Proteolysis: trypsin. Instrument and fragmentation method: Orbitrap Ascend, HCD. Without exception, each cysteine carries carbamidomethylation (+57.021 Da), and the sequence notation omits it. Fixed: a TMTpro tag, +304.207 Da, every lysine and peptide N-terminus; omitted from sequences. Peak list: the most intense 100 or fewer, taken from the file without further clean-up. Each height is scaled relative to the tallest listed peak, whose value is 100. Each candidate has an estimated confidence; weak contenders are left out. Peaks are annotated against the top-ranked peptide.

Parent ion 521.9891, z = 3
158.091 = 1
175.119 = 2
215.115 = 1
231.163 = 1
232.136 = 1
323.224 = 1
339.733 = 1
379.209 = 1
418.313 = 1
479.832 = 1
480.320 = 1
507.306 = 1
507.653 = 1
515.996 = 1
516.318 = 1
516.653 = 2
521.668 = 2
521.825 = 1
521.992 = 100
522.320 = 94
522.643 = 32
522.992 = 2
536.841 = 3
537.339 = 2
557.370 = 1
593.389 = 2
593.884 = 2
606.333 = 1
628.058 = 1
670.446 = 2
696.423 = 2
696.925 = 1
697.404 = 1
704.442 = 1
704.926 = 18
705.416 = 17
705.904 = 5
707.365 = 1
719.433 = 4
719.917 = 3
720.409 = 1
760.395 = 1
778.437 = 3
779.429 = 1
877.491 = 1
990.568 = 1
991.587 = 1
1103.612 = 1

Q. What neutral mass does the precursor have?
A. That works out to 1562.945 Da: (m/z − 1.00728) × 3.

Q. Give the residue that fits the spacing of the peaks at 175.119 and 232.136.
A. Observed difference: 57.017. Matching residue: glycine (G). Residue mass: 57.021.

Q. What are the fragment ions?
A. 158.091 is y1-NH3 | 175.119 is y1 | 215.115 is y2-NH3 | 231.163 is b1++ | 232.136 is y2 | 379.209 is y3 | 479.832 is b6++ | 515.996 is parent-H2O+++ | 516.318 is parent-NH3+++ | 516.653 is parent-NH3+++ iso1 | 521.992 is parent+++ | 536.841 is b7++ | 537.339 is b7++ iso1 | 557.370 is b2-NH3 | 593.389 is b8++ | 606.333 is y5 | 670.446 is b3-NH3 | 877.491 is y8 | 990.568 is y9

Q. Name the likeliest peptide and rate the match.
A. RILVATNLFGR, 99%

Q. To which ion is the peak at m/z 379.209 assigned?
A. The m/z 379.209 peak is y3, meaning the last 3 residues (FGR), charge 1+.